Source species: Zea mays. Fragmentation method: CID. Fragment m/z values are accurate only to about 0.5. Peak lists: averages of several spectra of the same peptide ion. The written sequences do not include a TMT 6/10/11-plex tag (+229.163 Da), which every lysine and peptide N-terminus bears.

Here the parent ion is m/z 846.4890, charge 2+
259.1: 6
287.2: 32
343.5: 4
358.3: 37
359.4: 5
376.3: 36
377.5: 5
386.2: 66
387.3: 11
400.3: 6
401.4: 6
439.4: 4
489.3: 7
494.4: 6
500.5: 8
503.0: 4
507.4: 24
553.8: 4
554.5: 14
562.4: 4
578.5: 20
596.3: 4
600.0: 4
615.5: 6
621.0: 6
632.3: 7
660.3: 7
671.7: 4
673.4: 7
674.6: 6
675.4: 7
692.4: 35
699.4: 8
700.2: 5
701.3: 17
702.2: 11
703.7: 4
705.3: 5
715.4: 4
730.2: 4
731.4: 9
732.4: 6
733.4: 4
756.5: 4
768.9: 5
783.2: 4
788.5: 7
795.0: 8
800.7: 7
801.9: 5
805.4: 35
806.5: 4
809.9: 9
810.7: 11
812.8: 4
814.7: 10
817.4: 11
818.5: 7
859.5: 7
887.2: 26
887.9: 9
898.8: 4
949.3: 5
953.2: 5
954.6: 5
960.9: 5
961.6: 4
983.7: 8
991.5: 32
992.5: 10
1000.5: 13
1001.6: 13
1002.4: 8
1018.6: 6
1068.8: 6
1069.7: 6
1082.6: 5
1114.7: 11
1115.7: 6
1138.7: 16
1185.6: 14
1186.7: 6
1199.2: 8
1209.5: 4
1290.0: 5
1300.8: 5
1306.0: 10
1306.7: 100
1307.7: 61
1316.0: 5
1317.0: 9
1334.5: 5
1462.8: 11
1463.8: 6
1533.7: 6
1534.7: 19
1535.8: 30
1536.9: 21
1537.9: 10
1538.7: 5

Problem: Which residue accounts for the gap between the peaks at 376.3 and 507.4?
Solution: A difference of 131.1 is observed; it matches methionine (M), residue mass 131.0.

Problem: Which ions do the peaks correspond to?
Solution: y1 = 376.3; y2 = 507.4; y3 = 578.5; y4 = 692.4; y5 = 805.4; y6 = 991.5; y7 = 1138.7; y8 = 1209.5; y9 = 1306.7; b1 = 287.2; b2 = 386.2; b4 = 554.5; b5 = 701.3; b7 = 1000.5; b8 = 1114.7; b9 = 1185.6; y2-H2O = 489.3; y4-NH3 = 675.4; y5-NH3 = 788.5; a1 = 259.1; a2 = 358.3; a5 = 673.4; a6 = 859.5; y1 13C = 377.5; b2 13C = 387.3; y5 13C = 806.5; y6 13C = 992.5; b8 13C = 1115.7; b9 13C = 1186.7; y9 13C = 1307.7

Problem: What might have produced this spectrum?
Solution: {"GVPAFWLNAMK": 0.99}

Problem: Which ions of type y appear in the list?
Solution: y1, y2, y3, y4, y5, y6, y7, y8 and y9.

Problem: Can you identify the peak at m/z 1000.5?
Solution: At m/z 1000.5 the ion is b7, which denotes the first 7 residues (GVPAFWL), charge 1+.

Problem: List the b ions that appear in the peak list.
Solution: b1, b2, b4, b5, b7, b8 and b9.